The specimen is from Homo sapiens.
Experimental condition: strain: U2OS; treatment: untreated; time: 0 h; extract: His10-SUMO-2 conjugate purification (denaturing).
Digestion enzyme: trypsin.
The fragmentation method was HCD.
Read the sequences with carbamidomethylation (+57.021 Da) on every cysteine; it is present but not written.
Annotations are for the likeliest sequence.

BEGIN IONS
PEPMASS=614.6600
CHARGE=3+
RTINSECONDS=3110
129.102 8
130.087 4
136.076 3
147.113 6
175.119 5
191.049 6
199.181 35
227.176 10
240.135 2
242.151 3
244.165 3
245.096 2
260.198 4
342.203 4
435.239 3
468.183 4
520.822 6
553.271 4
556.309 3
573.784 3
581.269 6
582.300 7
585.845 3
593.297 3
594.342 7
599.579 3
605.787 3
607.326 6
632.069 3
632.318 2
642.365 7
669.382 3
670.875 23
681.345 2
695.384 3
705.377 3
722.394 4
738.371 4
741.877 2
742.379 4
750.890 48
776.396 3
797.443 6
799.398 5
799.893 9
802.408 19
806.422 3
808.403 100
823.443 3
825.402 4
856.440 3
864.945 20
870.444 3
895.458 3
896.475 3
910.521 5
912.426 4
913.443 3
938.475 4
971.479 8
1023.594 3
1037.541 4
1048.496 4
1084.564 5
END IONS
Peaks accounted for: 175.119 y1 +R, 520.822 y8++, 642.365 y10++ +NE, 670.875 y11++ +G, 750.890 y12++ +C, 808.403 y13++ +D, 864.945 y14++ +L, 227.176 b2 +LL, 342.203 b3 +D, 669.382 y5-NH3, 797.443 y6-NH3, 910.521 y7-NH3, 741.877 y12-H2O++, 742.379 y12-NH3++, 799.398 y13-H2O++, 799.893 y13-NH3++, 856.440 y14-NH3++, 199.181 a2, 242.151 int. LQ
Likeliest peptide: LLDCGNELLQQRNIR
Posterior probability: 0.99
Chemical formula: C76H132N26O25S; Theoretical neutral mass: 1840.9578 Da; Precursor error: +0.2 ppm; Explained intensity: 61%; Cleavages seen: 7 of 14; Protein match: RecQ-like DNA helicase BLM (BLM, P54132); Protein's organism: Homo sapiens; Order not fixed by the main ion series: N6-E7, L8-I14